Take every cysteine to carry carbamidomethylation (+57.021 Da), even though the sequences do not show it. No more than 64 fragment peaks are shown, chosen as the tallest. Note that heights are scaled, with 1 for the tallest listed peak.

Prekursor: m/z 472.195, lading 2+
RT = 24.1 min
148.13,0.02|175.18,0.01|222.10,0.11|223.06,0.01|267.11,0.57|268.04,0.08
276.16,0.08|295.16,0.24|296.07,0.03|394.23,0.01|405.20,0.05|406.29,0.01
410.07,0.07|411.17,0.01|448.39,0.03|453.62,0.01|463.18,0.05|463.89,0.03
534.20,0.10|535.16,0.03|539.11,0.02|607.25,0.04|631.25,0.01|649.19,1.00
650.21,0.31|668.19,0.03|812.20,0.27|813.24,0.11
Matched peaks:
267.11  a2
276.16  y2
295.16  b2
405.20  y3
406.29  y3 isotope
410.07  b3
411.17  b3 isotope
463.18  prec-H2O(2+)
534.20  y4
535.16  y4 isotope
539.11  b4
631.25  y5-H2O
649.19  y5
650.21  y5 isotope
668.19  b5
812.20  y6
813.24  y6 isotope
Candidates, best first:
  MYDEETR | 99%
Chemical formula: C38H58N10O16S
Explained intensity: 89%
Cleavages seen: 5 of 6
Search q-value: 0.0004
Observed mass: 942.375 Da

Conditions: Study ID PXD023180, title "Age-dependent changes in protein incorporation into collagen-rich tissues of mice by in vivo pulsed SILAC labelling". Species of origin: Mus musculus. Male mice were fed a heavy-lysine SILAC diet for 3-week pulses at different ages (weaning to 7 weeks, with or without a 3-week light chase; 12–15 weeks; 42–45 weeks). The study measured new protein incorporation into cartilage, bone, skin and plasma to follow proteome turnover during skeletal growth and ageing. Sample conditions: treatment: pulsed SILAC heavy lysine diet. Protease: trypsin. These are CID spectra. Expect fragment mass errors of up to 0.5 m/z.